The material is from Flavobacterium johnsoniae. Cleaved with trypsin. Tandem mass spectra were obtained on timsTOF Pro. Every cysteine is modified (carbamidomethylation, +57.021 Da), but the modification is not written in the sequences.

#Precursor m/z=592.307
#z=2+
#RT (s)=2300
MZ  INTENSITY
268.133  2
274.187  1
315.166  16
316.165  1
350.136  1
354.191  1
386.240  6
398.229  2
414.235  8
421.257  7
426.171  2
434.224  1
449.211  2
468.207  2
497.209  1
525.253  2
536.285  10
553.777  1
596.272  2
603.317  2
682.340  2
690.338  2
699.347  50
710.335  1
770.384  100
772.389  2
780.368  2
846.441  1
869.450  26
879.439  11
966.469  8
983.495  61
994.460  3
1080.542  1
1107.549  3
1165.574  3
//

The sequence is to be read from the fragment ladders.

The precursor at m/z 592.307 with charge 2+ has a neutral mass of 1182.599 Da.

Starting from water plus a proton (19.018), the y series reads from the C-terminus:
y2 274.187: +255.169 = a mass that would fit R + V
y3 421.257: +147.070 = F
y4 536.285: +115.028 = D
y5 699.347: +163.062 = Y
y6 770.384: +71.037 = A
y7 869.450: +99.066 = V
y8 983.495: +114.045 = N
Mass difference, last y ion to MH+: 200.11 = a mass that would fit L/I + S, or T + V

The b-ion series, read from the N-terminus, with a start of 1.007 (one proton):
b ion 315.166: +314.159 = a mass that would fit K + W
b ion 414.235: +99.069 = V

What the steps support is [200.11]NVAYDF[255.169]; they leave the rest open.

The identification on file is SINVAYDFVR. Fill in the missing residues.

SI weighs 200.116, for the gap of 200.11.
VR weighs 255.170, for the gap of 255.169.
Total: 1182.603 Da calculated, 1182.599 Da from the precursor.

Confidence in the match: confident, 99%
Annotated peaks: y2 274.187; b3 315.166; int(AYD) 350.136; a4 386.240; b4 414.235; y3 421.257; y4 536.285; y5 699.347; y6 770.384; y7 869.450; y8-NH3 966.469; y8 983.495